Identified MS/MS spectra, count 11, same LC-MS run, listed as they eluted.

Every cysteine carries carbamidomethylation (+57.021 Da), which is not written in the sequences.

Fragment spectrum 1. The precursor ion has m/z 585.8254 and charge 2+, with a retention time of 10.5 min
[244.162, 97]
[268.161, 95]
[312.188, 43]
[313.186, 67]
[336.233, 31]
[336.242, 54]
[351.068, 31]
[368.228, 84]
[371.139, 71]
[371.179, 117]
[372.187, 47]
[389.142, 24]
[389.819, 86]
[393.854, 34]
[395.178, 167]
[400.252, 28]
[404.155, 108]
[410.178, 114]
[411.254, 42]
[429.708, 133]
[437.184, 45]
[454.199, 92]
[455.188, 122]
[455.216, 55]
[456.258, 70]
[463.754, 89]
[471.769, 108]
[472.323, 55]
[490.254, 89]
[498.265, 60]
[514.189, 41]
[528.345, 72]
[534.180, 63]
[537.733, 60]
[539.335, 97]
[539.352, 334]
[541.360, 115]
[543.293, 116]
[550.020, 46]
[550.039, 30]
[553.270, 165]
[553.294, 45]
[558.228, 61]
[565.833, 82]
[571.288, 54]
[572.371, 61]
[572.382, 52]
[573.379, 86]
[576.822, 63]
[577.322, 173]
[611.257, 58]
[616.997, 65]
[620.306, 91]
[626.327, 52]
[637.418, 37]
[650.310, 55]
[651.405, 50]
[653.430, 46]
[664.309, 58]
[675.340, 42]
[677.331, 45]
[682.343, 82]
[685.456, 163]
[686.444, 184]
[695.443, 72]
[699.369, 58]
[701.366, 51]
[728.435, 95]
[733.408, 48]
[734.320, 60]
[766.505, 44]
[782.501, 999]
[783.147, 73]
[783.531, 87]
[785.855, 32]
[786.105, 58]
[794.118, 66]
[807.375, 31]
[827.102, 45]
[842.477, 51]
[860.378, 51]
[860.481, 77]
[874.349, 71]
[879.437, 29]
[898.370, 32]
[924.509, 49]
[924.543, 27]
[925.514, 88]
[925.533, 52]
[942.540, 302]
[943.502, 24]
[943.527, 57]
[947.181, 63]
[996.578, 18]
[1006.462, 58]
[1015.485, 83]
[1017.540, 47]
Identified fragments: y2 at 244.16; y5 at 572.37; y6 at 685.46; y7 at 782.50; y8 at 942.54; y8(2+) at 471.77; b3 at 389.14; y8-H2O at 924.51; y8-NH3 at 925.51; b3-H2O at 371.14; parent-H2O(2+) at 576.82; parent-NH3(2+) at 577.32; internal-PLT at 312.19; internal-PLTV at 411.25
Potential peptides: {"EVCPLTVKPK": 0.98}
Formula: C52H91N13O15S | Explained intensity: 28%

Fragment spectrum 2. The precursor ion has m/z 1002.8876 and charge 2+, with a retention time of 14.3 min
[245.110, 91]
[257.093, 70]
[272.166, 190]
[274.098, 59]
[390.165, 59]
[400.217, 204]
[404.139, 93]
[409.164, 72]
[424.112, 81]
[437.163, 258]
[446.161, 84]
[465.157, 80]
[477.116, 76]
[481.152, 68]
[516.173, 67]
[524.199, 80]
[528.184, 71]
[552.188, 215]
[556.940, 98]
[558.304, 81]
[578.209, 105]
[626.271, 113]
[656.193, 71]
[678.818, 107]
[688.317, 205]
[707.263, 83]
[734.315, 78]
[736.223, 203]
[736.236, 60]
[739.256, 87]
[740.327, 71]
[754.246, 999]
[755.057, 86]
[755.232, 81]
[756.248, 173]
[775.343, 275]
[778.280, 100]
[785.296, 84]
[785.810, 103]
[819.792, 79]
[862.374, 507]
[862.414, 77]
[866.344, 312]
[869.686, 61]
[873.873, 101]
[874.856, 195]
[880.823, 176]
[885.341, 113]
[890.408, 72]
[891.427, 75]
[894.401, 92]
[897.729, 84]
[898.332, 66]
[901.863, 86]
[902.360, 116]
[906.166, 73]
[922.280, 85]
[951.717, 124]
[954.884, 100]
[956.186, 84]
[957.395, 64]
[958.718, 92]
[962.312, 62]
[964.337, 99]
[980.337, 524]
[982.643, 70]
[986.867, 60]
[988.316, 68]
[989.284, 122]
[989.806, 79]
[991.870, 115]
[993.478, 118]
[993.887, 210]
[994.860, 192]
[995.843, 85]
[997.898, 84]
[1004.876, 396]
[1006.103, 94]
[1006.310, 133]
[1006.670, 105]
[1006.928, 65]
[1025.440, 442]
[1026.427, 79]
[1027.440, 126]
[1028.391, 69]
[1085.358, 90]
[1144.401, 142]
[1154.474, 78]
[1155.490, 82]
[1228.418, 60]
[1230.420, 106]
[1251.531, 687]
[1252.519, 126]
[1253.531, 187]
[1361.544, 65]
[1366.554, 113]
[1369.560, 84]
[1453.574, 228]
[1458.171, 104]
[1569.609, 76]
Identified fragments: y2 at 272.17; y5 at 688.32; y6 at 775.34; y7 at 862.37; y8 at 1025.44; y9 at 1154.47; y10 at 1251.53; y10(2+) at 626.27; y11 at 1366.55; y12 at 1453.57; y14(2+) at 866.34; y15(2+) at 901.86; b3 at 274.10; b4 at 437.16; b5 at 552.19; b7 at 754.25; b9 at 980.34; b11 at 1230.42; b7-H2O at 736.24; parent-H2O(2+) at 993.89; internal-PEY at 390.17; internal-YDSD at 481.15; y15(2+) 13C at 902.36
Potential peptides: {"DSAYDSDPEYSSCQQPR": 0.99}
Formula: C81H117N23O35S | Explained intensity: 43%

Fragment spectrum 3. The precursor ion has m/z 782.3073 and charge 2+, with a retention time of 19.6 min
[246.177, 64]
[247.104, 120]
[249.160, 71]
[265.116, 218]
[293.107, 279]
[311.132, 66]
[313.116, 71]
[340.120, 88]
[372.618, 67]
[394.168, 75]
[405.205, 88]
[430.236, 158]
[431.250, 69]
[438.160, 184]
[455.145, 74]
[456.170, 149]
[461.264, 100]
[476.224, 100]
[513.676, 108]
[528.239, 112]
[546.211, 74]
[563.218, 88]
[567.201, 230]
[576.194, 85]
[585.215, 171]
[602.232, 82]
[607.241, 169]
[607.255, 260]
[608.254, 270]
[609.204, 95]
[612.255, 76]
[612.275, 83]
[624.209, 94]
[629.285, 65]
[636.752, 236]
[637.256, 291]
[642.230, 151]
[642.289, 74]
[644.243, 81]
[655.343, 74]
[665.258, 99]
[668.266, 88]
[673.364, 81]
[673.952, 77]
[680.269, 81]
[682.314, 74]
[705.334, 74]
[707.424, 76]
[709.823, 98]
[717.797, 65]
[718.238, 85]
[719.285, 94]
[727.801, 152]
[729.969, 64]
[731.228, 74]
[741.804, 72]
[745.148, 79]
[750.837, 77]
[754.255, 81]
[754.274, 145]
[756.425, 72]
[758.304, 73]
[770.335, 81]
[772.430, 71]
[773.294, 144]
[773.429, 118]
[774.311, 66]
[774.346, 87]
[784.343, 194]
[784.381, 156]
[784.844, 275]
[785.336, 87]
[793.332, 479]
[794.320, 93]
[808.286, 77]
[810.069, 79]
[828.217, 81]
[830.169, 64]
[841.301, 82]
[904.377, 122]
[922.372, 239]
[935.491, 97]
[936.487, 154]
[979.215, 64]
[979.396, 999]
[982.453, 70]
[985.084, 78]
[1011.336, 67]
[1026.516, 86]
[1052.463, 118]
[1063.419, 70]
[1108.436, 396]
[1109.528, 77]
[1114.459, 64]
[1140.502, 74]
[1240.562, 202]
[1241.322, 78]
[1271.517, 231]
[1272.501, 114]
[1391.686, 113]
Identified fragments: y5 at 607.26; y6 at 793.33; y7 at 922.37; y8 at 979.40; y9 at 1108.44; y10 at 1271.52; y11(2+) at 717.80; b2 at 293.11; b3 at 456.17; b4 at 585.22; b5 at 642.23; y7-H2O at 904.38; y9-NH3(2+) at 546.21; b3-H2O at 438.16; b4-H2O at 567.20; a2 at 265.12; parent-H2O(2+) at 773.29
Potential peptides: {"EYYEGEWCGSQR": 0.99}
Formula: C67H90N18O24S | Explained intensity: 35%

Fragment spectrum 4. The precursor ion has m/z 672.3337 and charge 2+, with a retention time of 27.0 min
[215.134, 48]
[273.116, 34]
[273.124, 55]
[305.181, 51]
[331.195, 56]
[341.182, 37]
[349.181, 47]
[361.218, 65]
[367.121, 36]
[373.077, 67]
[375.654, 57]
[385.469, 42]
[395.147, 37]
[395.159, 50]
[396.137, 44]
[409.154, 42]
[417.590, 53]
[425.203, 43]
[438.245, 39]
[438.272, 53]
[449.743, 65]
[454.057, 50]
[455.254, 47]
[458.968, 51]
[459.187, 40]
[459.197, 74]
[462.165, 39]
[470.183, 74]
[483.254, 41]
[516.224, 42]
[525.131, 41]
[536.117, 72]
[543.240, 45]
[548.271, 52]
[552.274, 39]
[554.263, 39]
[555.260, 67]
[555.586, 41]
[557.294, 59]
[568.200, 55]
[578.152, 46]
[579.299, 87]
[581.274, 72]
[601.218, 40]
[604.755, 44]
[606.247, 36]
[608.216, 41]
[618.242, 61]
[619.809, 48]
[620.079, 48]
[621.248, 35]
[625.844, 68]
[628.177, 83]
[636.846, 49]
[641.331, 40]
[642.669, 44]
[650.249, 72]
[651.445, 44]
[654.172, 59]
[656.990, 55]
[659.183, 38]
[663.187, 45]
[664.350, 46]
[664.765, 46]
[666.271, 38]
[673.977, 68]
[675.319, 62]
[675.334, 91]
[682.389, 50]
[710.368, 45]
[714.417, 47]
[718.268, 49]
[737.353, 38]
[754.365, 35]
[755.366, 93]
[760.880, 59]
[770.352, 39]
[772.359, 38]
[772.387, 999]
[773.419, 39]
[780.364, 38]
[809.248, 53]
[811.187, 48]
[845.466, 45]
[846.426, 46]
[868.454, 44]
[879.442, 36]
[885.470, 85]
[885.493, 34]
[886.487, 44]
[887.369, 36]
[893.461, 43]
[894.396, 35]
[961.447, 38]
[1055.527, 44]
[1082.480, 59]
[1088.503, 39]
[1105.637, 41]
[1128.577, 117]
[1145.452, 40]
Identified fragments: y3 at 361.22; y6 at 675.33; y7 at 772.39; y8 at 885.47; y10 at 1128.58; b3 at 273.12; b4 at 459.20; y7-NH3 at 755.37; y8-NH3 at 868.45; y11-H2O(2+) at 619.81; b5-H2O at 554.26; b7-NH3 at 780.36
Potential peptides: {"SQGWLPQEGSVR": 0.99}
Formula: C58H90N18O19 | Explained intensity: 29%

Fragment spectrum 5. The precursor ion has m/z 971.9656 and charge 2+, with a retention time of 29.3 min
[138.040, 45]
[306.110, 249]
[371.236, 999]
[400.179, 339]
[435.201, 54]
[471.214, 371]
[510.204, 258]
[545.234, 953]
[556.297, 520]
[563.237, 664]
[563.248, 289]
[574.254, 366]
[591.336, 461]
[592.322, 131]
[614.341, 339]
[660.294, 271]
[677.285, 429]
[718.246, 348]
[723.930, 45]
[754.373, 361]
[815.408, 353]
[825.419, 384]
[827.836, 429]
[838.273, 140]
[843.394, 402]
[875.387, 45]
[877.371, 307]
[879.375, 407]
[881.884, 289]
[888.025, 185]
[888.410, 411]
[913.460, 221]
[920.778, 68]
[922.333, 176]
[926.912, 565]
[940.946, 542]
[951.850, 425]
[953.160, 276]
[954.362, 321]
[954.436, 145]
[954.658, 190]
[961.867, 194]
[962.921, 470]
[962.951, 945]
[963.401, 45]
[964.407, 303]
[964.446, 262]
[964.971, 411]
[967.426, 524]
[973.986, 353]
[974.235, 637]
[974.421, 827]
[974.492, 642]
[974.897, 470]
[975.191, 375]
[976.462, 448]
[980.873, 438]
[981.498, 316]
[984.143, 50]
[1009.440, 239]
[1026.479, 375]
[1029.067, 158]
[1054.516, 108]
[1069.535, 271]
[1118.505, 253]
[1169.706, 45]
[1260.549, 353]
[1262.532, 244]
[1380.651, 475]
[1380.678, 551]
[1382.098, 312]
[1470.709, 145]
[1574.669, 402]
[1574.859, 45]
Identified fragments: y3 at 371.24; y6 at 754.37; y7 at 825.42; y9 at 981.50; y14 at 1380.68; b6 at 563.25; b7 at 660.29; b10 at 875.39; b13 at 1118.51; b6-H2O at 545.23; parent-H2O(2+) at 962.95; internal-GM[Oxidation]T at 306.11; internal-PSGAS at 400.18
Potential peptides: {"LGM[Oxidation]TGSPSGASGVAYGYPVR": 0.90}
Formula: C84H131N23O28S | Explained intensity: 23%

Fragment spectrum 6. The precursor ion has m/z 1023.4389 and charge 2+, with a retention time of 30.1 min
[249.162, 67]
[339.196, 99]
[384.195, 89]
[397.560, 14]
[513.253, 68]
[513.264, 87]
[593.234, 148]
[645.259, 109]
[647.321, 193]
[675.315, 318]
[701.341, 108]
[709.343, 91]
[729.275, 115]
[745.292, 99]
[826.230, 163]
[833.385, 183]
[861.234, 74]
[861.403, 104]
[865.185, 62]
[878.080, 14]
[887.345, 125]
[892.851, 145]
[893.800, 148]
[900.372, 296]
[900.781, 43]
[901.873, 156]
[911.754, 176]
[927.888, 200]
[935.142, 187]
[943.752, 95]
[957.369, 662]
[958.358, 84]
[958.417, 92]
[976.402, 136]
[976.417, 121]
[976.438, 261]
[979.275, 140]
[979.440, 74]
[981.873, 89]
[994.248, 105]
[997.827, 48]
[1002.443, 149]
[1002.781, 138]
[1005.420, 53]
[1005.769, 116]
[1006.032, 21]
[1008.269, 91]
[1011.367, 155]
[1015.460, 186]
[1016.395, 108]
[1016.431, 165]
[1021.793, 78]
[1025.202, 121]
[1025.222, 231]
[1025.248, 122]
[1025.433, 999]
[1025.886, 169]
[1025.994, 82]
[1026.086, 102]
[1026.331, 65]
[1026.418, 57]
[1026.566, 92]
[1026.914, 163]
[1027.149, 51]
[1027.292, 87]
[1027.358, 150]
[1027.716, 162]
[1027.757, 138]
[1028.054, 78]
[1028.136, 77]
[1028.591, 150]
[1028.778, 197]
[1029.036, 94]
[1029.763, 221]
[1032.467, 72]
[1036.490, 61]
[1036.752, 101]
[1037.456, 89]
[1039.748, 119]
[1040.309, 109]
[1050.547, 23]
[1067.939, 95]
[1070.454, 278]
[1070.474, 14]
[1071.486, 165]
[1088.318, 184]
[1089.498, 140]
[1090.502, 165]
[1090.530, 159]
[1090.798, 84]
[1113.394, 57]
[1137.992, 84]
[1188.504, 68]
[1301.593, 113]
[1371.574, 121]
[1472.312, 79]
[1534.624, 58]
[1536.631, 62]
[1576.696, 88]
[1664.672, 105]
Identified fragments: y6 at 745.29; y8 at 957.37; y9 at 1070.47; y10(2+) at 593.23; y11 at 1371.57; y12 at 1534.62; y14(2+) at 900.37; b3 at 384.20; b5 at 675.32; b6 at 861.40; b7 at 976.44; b8 at 1089.50; b10 at 1301.59; b7-H2O at 958.42; b8-H2O at 1071.49; b15-NH3(2+) at 927.89; a5 at 647.32; b8 13C at 1090.50
Potential peptides: {"VFHQYWDIPDGTDCHR": 0.90}
Formula: C91H124N26O27S | Explained intensity: 25%

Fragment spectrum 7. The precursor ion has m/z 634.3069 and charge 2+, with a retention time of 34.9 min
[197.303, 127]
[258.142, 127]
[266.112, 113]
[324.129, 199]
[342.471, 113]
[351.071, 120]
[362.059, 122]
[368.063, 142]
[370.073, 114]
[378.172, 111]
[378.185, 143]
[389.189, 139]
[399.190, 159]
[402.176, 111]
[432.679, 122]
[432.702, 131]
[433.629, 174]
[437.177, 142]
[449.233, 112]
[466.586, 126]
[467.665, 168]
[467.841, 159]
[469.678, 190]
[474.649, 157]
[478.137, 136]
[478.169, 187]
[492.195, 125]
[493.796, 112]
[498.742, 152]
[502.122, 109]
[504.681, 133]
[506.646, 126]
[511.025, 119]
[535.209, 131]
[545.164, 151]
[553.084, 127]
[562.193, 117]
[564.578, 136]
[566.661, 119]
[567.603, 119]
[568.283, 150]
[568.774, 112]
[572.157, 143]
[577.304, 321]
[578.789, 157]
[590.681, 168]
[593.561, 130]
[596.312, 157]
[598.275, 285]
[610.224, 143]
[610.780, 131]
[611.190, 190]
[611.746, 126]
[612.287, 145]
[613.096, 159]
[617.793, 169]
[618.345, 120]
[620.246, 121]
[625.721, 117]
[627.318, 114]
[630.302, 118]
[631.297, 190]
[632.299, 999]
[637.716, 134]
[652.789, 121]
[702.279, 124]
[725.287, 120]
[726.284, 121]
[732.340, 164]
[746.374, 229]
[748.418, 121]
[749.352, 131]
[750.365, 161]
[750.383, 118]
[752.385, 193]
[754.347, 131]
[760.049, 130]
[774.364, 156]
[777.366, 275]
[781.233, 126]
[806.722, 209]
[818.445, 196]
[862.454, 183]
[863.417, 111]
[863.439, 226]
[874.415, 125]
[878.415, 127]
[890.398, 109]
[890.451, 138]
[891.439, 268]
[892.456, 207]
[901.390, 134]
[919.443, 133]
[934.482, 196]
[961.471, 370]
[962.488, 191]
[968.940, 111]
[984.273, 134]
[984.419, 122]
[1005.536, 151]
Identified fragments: y3 at 378.19; y6 at 752.39; y8(2+) at 498.74; b5 at 630.30; b6 at 777.37; b6(2+) at 389.19; b7 at 890.45; b8 at 961.47; y9-NH3(2+) at 568.28; b3-NH3 at 402.18; b5-H2O at 612.29; a7 at 862.45
Potential peptides: {"DRFPNFLACK": 0.90}
Formula: C57H86N16O15S | Explained intensity: 13%

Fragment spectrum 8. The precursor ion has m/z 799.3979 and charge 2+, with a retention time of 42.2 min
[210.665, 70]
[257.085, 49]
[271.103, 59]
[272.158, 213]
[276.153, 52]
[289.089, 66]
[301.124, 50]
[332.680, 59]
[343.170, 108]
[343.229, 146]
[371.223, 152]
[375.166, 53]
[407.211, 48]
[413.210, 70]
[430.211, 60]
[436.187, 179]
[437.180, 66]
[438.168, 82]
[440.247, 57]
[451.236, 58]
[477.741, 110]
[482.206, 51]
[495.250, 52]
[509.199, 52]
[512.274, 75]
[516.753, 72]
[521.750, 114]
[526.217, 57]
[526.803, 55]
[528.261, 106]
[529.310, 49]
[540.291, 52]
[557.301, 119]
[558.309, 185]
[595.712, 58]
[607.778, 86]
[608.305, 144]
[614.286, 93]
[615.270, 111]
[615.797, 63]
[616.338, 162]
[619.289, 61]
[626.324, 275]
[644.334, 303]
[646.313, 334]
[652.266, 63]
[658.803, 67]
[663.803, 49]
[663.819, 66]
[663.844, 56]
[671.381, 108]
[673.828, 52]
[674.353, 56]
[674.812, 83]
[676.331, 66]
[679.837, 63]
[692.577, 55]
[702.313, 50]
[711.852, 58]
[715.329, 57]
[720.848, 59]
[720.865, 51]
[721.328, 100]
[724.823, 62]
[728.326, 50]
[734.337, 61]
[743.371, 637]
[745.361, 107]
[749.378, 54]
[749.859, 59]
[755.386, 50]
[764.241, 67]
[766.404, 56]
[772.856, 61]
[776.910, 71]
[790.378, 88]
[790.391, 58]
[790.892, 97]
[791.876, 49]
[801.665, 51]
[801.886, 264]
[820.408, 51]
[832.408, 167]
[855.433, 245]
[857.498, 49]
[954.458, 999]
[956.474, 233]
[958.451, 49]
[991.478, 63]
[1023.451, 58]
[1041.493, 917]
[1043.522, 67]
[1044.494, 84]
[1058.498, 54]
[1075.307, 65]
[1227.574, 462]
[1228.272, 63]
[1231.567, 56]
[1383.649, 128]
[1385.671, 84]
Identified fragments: y2 at 276.15; y3 at 436.19; y5 at 646.31; y6 at 743.37; y8 at 954.46; y8(2+) at 477.74; y9 at 1041.49; y10 at 1227.57; y10(2+) at 614.29; y11(2+) at 663.82; y12 at 1383.65; b3 at 272.16; b4 at 371.22; b5 at 557.30; b6 at 644.33; b8 at 855.43; b6-H2O at 626.32; a4 at 343.23; a5 at 529.31; a6 at 616.34; parent-H2O(2+) at 790.39; parent-NH3(2+) at 790.89; internal-GVW at 343.17
Potential peptides: {"TIGVWSPNPPICEK": 0.99}
Formula: C72H112N18O21S | Explained intensity: 51%

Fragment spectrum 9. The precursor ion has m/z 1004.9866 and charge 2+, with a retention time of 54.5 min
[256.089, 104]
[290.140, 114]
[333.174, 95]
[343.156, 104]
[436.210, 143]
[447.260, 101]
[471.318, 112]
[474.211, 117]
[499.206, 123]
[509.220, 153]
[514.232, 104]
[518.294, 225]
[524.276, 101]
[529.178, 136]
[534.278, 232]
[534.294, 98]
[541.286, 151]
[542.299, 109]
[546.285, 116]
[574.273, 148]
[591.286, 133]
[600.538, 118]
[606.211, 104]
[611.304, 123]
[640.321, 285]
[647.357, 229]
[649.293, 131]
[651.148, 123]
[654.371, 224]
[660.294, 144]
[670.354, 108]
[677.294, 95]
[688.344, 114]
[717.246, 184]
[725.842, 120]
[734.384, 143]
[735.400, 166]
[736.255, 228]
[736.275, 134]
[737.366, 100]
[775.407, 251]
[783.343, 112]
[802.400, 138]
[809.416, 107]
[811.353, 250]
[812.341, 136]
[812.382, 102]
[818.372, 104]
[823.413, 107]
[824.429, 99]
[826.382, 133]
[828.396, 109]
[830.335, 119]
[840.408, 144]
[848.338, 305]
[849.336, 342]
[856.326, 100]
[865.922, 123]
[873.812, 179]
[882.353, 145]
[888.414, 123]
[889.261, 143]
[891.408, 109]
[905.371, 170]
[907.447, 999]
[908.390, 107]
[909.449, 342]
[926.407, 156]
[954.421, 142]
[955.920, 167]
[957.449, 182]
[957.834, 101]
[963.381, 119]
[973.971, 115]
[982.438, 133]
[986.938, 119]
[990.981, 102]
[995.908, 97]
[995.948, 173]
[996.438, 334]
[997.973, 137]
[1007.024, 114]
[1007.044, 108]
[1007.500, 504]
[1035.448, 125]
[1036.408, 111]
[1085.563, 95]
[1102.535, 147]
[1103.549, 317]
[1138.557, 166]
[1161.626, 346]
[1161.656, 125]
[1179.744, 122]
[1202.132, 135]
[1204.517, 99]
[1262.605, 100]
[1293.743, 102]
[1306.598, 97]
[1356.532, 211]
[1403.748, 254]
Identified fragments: y4 at 447.26; y5 at 534.29; y12 at 1161.66; y14 at 1403.75; b6 at 606.21; b8 at 848.34; b9 at 905.37; y16-NH3(2+) at 824.43; b7-H2O at 717.25; b8-H2O at 830.34
Potential peptides: {"AGDTTCEIGSGILSLSNVSK": 0.90}
Formula: C82H141N23O33S | Explained intensity: 10%

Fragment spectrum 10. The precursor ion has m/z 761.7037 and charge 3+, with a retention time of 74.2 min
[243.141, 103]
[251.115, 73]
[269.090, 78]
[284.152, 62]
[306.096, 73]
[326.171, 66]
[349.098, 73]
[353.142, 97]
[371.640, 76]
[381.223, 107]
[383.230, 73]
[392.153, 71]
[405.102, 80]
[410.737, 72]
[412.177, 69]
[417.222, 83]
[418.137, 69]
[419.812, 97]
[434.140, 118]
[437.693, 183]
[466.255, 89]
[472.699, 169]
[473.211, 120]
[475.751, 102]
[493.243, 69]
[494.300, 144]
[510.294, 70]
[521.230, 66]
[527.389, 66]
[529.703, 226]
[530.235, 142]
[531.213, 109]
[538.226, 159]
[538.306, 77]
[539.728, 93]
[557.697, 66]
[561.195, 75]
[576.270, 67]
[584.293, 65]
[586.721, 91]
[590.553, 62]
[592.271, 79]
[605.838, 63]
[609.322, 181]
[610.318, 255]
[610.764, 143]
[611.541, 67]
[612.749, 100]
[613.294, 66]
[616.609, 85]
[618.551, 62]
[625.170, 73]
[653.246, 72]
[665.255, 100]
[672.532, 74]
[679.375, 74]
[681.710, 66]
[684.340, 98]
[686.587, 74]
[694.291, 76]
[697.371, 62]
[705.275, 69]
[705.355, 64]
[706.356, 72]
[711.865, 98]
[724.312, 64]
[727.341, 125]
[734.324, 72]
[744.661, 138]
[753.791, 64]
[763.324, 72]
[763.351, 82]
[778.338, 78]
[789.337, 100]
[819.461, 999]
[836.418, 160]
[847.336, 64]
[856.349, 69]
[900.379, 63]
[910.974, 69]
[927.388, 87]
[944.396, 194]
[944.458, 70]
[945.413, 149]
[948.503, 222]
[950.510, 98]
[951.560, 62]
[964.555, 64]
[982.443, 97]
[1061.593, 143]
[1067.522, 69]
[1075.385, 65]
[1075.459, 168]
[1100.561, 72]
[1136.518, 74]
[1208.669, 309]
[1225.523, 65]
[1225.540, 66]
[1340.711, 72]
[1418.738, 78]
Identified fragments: y3 at 381.22; y4 at 494.30; y5 at 609.32; y7 at 819.46; y8 at 948.50; y9 at 1061.59; y10 at 1208.67; y16(2+) at 910.97; b9 at 944.40; b10 at 1075.46; y8-NH3(2+) at 466.26; y12-NH3(2+) at 697.37; b8-NH3 at 856.35; b9-NH3 at 927.39; internal-NPAE at 412.18; internal-PAEIAM at 613.29
Potential peptides: {"CTSNPAEIAMFLEPLDLPHK": 0.90}
Formula: C101H159N25O31S2 | Explained intensity: 28%

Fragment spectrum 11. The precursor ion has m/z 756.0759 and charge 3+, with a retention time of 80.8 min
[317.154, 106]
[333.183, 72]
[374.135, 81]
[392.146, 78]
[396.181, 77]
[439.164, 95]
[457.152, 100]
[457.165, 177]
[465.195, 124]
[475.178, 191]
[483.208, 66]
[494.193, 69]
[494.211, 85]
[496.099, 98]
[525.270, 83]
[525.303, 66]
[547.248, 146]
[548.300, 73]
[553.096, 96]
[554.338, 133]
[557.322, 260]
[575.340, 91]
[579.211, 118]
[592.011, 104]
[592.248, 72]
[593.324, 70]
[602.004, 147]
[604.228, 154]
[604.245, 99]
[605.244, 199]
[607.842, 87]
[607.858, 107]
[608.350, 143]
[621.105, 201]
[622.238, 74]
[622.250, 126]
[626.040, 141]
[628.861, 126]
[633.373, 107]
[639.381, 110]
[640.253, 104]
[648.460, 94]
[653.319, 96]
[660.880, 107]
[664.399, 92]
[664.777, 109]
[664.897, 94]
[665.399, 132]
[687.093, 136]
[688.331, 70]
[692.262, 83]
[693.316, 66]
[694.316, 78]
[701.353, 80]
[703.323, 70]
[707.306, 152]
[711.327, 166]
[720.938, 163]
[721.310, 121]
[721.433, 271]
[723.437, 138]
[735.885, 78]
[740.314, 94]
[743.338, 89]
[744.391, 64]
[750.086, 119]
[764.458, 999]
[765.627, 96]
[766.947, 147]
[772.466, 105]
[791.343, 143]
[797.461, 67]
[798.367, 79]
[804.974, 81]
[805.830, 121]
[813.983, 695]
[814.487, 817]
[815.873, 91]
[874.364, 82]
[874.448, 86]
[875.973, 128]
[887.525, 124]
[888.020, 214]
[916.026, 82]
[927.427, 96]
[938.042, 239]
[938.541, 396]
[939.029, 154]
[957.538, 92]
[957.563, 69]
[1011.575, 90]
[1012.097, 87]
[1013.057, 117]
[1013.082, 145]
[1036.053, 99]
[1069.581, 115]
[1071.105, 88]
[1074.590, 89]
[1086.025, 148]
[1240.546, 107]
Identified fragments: y9 at 957.56; y11(2+) at 607.86; y12(2+) at 664.40; y13(2+) at 720.94; y14(2+) at 764.46; y15(2+) at 813.98; y16(2+) at 887.53; y17(2+) at 938.04; y18(2+) at 1011.58; b3 at 392.15; b5 at 640.25; y15-H2O(2+) at 804.97; b3-H2O at 374.14; b4-H2O at 475.18; b5-H2O at 622.25; b6-H2O at 721.31; parent-H2O(3+) at 750.09; y12(2+) 13C at 664.90; y12(2+) 13C2 at 665.40; y13(2+) 13C at 721.43; y15(2+) 13C at 814.49; y16(2+) 13C at 888.02; y17(2+) 13C at 938.54
Potential peptides: {"EDFTFVSLLTRPEVITALSK": 0.90}
Formula: C104H168N24O32 | Explained intensity: 39%

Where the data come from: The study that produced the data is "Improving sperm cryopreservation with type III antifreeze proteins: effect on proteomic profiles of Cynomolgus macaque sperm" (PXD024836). The sample: organism: Macaca fascicularis; material: sperm. Protein cleavage by trypsin. Instrument = timsTOF Pro.